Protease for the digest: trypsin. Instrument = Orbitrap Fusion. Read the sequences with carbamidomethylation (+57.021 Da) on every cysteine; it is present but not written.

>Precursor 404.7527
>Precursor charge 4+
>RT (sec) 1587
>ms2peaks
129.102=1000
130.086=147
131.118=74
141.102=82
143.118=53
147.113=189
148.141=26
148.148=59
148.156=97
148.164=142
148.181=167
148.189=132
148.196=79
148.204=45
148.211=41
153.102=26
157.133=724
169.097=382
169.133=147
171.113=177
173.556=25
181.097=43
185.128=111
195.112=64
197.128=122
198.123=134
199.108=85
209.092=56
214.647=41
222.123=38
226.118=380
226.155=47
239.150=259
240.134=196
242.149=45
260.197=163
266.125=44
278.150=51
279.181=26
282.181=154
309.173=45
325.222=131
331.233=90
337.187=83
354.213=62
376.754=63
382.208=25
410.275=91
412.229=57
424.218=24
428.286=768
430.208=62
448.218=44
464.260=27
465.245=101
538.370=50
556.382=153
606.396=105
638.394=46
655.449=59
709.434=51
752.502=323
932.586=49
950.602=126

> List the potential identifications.
1. ALQKPQPTPVKPAIK, 0.99

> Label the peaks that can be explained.
y1-H2O at 129.102 | y1-NH3 at 130.086 | y1 at 147.113 | a2 at 157.133 | b2 at 185.128 | y4 2+ at 214.647 | y2 at 260.197 | internal-PAI at 282.181 | internal-PVK at 325.222 | y3 at 331.233 | internal-QKP at 354.213 | y7 2+ at 376.754 | y4-H2O at 410.275 | internal-PQPT at 424.218 | y4 at 428.286 | y5 at 556.382 | internal-PVKPAI at 606.396 | y6 at 655.449 | y7 at 752.502 | y9-H2O at 932.586 | y9 at 950.602

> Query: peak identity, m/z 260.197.
The signal at m/z 260.197 corresponds to y2, namely the last 2 residues (IK), charge 1+.

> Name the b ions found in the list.
b2.